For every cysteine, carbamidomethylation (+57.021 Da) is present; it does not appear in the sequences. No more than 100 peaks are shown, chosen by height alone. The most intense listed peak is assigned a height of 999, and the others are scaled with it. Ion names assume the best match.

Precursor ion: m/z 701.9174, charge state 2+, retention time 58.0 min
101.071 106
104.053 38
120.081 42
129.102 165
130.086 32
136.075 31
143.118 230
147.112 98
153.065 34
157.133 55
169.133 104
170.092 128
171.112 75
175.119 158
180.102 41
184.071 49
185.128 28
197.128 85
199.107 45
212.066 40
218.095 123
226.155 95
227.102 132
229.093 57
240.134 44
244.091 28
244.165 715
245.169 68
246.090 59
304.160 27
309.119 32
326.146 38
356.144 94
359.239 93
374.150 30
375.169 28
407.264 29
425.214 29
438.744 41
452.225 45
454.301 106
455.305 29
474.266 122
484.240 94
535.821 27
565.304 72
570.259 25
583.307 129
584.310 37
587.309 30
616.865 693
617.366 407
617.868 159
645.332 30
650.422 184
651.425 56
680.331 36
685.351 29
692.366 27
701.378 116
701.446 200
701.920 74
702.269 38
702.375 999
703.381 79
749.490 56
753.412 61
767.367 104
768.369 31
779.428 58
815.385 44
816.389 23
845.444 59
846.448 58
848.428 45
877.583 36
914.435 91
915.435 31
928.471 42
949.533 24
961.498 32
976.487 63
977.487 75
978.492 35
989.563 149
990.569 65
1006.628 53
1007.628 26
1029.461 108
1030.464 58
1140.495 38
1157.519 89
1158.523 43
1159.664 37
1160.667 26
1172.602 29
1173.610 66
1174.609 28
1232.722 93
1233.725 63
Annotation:
147.112: y1 +K
244.165: y2 +P
454.301: y4 +PI
650.422: y6 +PV
749.490: y7 +V
877.583: y8 +K
1006.628: y9 +E
1232.722: y11 +PE
616.865: y11++
171.112: b2 +AV
753.412: b7
949.533: b9 +PV
1159.664: b11 +PI
129.102: y1-H2O
130.086: y1-NH3
226.155: y2-H2O
143.118: a2
701.920: precursor++
356.144: PEE internal
407.264: PVPI internal
484.240: PEEK internal
583.307: PEEKV internal
245.169: y2 M+1
455.305: y4 M+1
584.310: PEEKV internal M+1
617.366: y11++ M+1
617.868: y11++ M+2
651.425: y6 M+1
1007.628: y9 M+1
1160.667: b11 M+1
1233.725: y11 M+1
Best candidate: AVPEEKVPVPIPK (99%)
Chemical formula: C66H111N15O18 | Theoretical neutral mass: 1401.8232 Da | Precursor mass error: -2.1 ppm | Intensity explained: 44% | Bonds covered: 8 of 12 | Protein match: Titin (TTN, Q8WZ42)

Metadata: Species sampled: Homo sapiens. The sample: method: strong cation exchange fractionation; extract: strong cation exchange peptide fraction; fraction: SCX fraction 4. Enzymatic digestion was performed using trypsin. Frag. method: HCD.